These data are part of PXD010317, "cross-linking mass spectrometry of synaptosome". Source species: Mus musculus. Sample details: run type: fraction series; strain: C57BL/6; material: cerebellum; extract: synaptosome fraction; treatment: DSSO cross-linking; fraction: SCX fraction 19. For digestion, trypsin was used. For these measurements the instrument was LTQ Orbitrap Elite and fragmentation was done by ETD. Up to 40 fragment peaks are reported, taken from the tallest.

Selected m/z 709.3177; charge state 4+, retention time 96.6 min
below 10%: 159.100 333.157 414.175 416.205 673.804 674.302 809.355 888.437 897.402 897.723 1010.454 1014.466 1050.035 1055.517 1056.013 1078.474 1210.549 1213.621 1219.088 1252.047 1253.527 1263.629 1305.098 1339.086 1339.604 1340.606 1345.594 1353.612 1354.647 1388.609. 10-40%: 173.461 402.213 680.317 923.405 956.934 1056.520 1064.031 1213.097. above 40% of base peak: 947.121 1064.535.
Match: EWFEDSLSQVNHHGAASNETYQER (0.90)
Chemical formula: C121H172N36O44
Monoisotopic mass: 2833.2328 Da
Protein's organism: Mus musculus
Observed mass: 2833.242 Da
Residues the ladder does not order: E1-W2, F3-H12, H13-S17, T20-Y21, Q22-E23
Labelled peaks:
956.934 c17++
923.405 z7
680.317 z5
674.302 z12++ iso1
1210.549 c21++
159.100 z1
809.355 z6
673.804 z12++
416.205 z3
1339.086 c23++
333.157 c2
1078.474 c19++
1252.047 z22++